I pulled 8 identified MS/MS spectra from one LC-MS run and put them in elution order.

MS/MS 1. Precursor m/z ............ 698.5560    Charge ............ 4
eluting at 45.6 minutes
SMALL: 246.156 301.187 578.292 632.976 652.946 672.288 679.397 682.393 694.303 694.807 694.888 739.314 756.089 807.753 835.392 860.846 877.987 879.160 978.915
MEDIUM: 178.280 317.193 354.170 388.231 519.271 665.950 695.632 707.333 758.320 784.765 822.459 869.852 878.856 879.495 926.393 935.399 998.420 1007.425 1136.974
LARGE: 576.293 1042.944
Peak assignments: 246.156 (y2); 317.193 (y3); 354.170 (y7++); 388.231 (y4); 519.271 (y5); 576.293 (y6); 652.946 (b18+++); 694.303 (precursor-NH3++++); 695.632 (b20+++); 707.333 (y7); 739.314 (b21+++); 758.320 (b22+++); 835.392 (y9); 869.852 (b16-H2O++); 878.856 (b16++); 926.393 (b17-H2O++); 935.399 (b17++); 978.915 (b18++); 998.420 (b19-H2O++); 1007.425 (b19++); 1042.944 (b20++); 1136.974 (b22++)
Matches: {"SESEHDVWETGHSSTSLSGAMGMAAAR": "fairly confident, 90%"}
Formula: C113H175N35O44S2 | Theoretical neutral mass: 2790.1974 Da | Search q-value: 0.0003 | Stretches of unproven order: S1-S16, A26-R27

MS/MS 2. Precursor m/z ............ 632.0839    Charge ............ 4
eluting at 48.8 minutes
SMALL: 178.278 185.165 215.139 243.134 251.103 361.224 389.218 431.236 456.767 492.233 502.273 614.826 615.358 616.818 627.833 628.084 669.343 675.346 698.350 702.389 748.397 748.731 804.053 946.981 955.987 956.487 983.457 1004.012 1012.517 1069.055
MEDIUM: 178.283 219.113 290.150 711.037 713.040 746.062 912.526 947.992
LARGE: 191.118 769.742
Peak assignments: 191.118 (a2); 215.139 (IE-CO internal); 219.113 (b2); 243.134 (IE internal); 290.150 (b3); 361.224 (a4); 389.218 (b4); 431.236 (y3); 456.767 (y8++); 502.273 (y4); 615.358 (y5); 627.833 (precursor-NH3++++); 628.084 (precursor-NH3++++ isotope); 702.389 (y6); 713.040 (y18+++); 746.062 (y19+++); 769.742 (y20+++); 912.526 (y8); 946.981 (b17-H2O++); 947.992 (y16++); 955.987 (b17++); 956.487 (b17++ isotope); 1004.012 (b18-NH3++); 1069.055 (y18++)
Matches: {"AFAVIEPAEKQEHYPLSLAQQR": "fairly confident, 90%"}
Formula: C114H177N31O34 | Theoretical neutral mass: 2524.3074 Da | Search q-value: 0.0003 | Stretches of unproven order: A1-F2, I5-E6, P7-Y14, P15-L16, Q20-R22

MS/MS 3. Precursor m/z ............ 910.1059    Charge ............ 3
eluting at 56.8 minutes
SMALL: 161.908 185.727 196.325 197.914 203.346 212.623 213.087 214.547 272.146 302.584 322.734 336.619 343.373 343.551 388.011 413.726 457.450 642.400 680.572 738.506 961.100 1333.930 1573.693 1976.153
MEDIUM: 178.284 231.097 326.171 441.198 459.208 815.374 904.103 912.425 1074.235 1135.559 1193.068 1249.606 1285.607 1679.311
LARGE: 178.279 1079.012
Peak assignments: 213.087 (b2-H2O); 231.097 (b2); 326.171 (b3-H2O); 441.198 (b4-H2O); 459.208 (b4); 904.103 (precursor-H2O+++); 912.425 (y16++); 1079.012 (y19++); 1135.559 (y20++); 1193.068 (y21++); 1249.606 (y22++); 1573.693 (y14)
Matches: {"ETIDIPVHLHTHDTSGNGIYM(ox)YAK": "fairly confident, 90%"}
Formula: C120H182N32O39S | Theoretical neutral mass: 2727.2963 Da | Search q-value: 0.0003 | Stretches of unproven order: E1-T2, P6-H8, L9-H10, T11-K24

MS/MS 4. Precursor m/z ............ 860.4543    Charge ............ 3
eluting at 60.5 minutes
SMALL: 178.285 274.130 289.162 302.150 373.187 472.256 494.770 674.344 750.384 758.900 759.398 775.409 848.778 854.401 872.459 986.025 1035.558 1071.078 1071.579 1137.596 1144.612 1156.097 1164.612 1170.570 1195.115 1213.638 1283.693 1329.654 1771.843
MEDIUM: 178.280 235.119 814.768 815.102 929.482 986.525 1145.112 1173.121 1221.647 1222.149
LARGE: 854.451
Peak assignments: 235.119 (b2); 274.130 (b3-H2O); 289.162 (y2); 302.150 (PGF internal); 373.187 (PGFA internal); 472.256 (PGFAV internal); 494.770 (y8++); 750.384 (y13-NH3++); 758.900 (y13++); 759.398 (y13++ isotope); 775.409 (y6); 814.768 (y22+++); 815.102 (y22+++ isotope); 854.451 (precursor-H2O+++); 872.459 (y15++); 929.482 (y16++); 986.025 (y17++); 986.525 (y17++ isotope); 1035.558 (y18++); 1071.078 (y19++); 1071.579 (y19++ isotope); 1137.596 (b21-NH3++); 1144.612 (y20++); 1145.112 (y20++ isotope); 1164.612 (y21-NH3++); 1173.121 (y21++); 1221.647 (y22++); 1222.149 (y22++ isotope); 1329.654 (y11-NH3)
Matches: {"HPGFAVLNNIAVTQEGRPLFENR": "confident, 99%"}
Formula: C115H179N35O33 | Theoretical neutral mass: 2578.3405 Da | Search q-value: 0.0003 | Stretches of unproven order: N9-I10, A11-E15, G16-R17, P18-E21, N22-R23

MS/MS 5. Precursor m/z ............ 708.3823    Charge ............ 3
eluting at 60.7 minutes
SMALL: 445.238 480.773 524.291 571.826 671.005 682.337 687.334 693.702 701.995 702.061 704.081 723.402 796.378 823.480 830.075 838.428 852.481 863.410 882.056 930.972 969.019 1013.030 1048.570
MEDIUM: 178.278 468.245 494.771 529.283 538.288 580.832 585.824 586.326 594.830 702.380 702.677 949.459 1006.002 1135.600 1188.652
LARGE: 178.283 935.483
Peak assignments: 468.245 (y9++); 494.771 (b8++); 529.283 (b9-H2O++); 538.288 (b9++); 585.824 (b10-H2O++); 586.326 (b10-H2O++ isotope); 594.830 (b10++); 702.380 (precursor-H2O+++); 723.402 (y7); 838.428 (y8); 935.483 (y9); 969.019 (y17++); 1048.570 (y10); 1135.600 (y11); 1188.652 (b10)
Matches: {"VSFFRTIHSIPDSVGVSFK": "fairly confident, 90%"}
Formula: C99H151N25O27 | Theoretical neutral mass: 2122.1211 Da | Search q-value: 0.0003 | Stretches of unproven order: V1-S2, F3-H8, S13-K19

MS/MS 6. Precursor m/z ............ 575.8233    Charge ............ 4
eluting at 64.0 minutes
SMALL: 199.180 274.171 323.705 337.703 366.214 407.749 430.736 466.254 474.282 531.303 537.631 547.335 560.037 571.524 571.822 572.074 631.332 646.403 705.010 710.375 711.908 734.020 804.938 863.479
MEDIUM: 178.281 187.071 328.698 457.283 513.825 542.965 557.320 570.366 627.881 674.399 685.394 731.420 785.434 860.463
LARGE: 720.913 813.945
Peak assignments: 187.071 (GE internal); 328.698 (b6-H2O++); 337.703 (b6++); 366.214 (b7++); 407.749 (y7++); 430.736 (b8++); 457.283 (y8++); 466.254 (b9++); 474.282 (b4); 513.825 (y9++); 542.965 (y15+++); 557.320 (b5-H2O); 570.366 (y10++); 627.881 (y11++); 646.403 (a6); 674.399 (b6); 685.394 (y12++); 711.908 (y13-H2O++); 720.913 (y13++); 731.420 (b7); 785.434 (y14++); 804.938 (y15-H2O++); 813.945 (y15++); 860.463 (b8); 863.479 (y16++)
Matches: {"RLGFTVGEADDLLVVTVPSRR": "confident, 99%"}
Formula: C101H170N30O31 | Theoretical neutral mass: 2299.2648 Da | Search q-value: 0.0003 | Stretches of unproven order: R1-F4, V15-R21

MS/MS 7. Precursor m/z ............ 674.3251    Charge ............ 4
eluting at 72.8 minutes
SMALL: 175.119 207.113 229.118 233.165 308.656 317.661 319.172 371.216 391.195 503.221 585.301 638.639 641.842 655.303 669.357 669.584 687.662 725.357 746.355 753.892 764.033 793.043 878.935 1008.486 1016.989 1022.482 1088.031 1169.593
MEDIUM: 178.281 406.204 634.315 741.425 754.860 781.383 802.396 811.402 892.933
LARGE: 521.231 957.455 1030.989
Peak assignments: 175.119 (y1); 207.113 (a2); 229.118 (ID internal); 308.656 (y6-H2O++); 317.661 (y6++); 319.172 (y3); 391.195 (y7++); 406.204 (y4); 503.221 (y5-H2O); 521.231 (y5); 634.315 (y6); 638.639 (b16+++); 687.662 (b17+++); 725.357 (b18+++); 754.860 (b13++); 781.383 (y7); 802.396 (b14-H2O++); 811.402 (b14++); 892.933 (b15++); 957.455 (b16++); 1022.482 (b17-NH3++); 1030.989 (b17++)
Matches: {"SFEINHNELSHLSLYEFIDSGSR": "fairly confident, 90%"}
Formula: C119H176N32O40 | Theoretical neutral mass: 2693.2722 Da | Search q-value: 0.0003 | Stretches of unproven order: S1-S13, G21-S22

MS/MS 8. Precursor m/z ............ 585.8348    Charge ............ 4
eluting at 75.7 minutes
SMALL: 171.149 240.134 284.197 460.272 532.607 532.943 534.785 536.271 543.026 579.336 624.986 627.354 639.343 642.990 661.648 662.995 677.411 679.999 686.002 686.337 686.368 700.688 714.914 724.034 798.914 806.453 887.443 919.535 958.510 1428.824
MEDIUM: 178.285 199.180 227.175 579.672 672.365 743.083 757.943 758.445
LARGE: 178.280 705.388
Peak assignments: 199.180 (a2); 227.175 (b2); 460.272 (y7++); 639.343 (y16+++); 672.365 (y17+++); 677.411 (y5); 705.388 (y18+++); 714.914 (y12++); 743.083 (y19+++); 806.453 (y6); 919.535 (y7); 958.510 (y16++); 1428.824 (y12)
Matches: {"ILVVDDEKPIADILEFNLRK": "fairly confident, 90%"}
Formula: C107H178N26O32 | Theoretical neutral mass: 2339.3100 Da | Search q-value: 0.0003 | Stretches of unproven order: D5-K8, P9-I13, F16-K20

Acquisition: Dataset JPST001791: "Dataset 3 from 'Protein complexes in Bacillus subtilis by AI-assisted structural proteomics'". organism=Bacillus subtilis subsp. subtilis str. 168. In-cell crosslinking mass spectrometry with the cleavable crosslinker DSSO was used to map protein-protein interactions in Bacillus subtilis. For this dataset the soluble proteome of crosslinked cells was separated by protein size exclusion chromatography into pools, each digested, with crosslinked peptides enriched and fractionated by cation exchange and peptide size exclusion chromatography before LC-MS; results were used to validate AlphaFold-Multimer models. Sample conditions: strain: 168; material: cells, soluble proteome; treatment: in-cell crosslinking with DSSO; extract: crosslinked peptides enriched by cation exchange and size exclusion chromatography. Peptides were produced with trypsin as the protease. Instrument | Orbitrap Fusion Lumos.